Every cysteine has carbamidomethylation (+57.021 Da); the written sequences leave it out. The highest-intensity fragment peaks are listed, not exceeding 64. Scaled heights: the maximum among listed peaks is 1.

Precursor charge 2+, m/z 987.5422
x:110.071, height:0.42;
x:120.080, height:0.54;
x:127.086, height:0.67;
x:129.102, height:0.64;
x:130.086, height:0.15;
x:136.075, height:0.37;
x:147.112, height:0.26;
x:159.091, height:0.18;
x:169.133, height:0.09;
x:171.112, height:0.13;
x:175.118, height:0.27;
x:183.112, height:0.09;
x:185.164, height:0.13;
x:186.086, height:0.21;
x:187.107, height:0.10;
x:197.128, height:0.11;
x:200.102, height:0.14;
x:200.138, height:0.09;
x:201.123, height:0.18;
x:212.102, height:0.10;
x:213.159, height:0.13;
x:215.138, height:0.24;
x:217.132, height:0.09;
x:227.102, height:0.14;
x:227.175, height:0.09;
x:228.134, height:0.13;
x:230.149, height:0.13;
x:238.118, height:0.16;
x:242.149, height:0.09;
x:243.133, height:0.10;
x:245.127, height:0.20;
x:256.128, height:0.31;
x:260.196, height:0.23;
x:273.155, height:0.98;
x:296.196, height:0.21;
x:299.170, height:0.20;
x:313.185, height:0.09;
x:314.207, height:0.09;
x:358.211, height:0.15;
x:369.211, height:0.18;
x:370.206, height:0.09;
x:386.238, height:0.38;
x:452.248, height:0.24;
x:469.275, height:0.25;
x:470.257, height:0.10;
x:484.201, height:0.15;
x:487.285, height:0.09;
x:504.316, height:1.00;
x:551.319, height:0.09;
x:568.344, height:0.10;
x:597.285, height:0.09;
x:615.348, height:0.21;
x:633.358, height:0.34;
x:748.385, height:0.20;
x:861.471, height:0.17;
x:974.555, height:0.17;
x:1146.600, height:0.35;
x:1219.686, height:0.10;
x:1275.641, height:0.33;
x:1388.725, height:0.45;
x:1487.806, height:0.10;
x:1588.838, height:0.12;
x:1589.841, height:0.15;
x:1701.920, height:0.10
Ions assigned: y1 147.112; y2 260.196; y4 504.316; y5 633.358; y6 748.385; y7 861.471; y8 974.555; y10 1146.600; y11 1275.641; y12 1388.725; y13 1487.806; y14 1588.838; y15 1701.920; b2 273.155; b3 386.238; b4 487.285; y1-H2O 129.102; y1-NH3 130.086; y5-H2O 615.348; b2-NH3 256.128; b3-NH3 369.211; b4-H2O 469.275; b4-NH3 470.257; b5-H2O 568.344; TV-H2O internal 183.112; VL-CO internal 185.164; LT-H2O internal 197.128; TV internal 201.123; VL internal 213.159; LT internal 215.138; PF-CO internal 217.132; EP internal 227.102; IL internal 227.175; LE internal 243.133; PF internal 245.127; LTV-H2O internal 296.196; LTV internal 314.207; PFL internal 358.211; imm F 120.080; y14 13C 1589.841
Candidate: [Carbamyl]-TKLTVLEGDILDEPFLK
Reliability: 0.98
Modified residues: carbamylation on the N-terminus; Calculated mass: 1973.0721 Da; Error: -1.1 ppm; Intensity explained: 69%; Backbone bonds with an ion: 13 of 16; Residues the ladder does not order: T1-K2, G8-D9, P14-F15

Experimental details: In terms of species, the sample is from Homo sapiens. Proteins were subjected to digestion with trypsin. MS2 fragmentation method: HCD.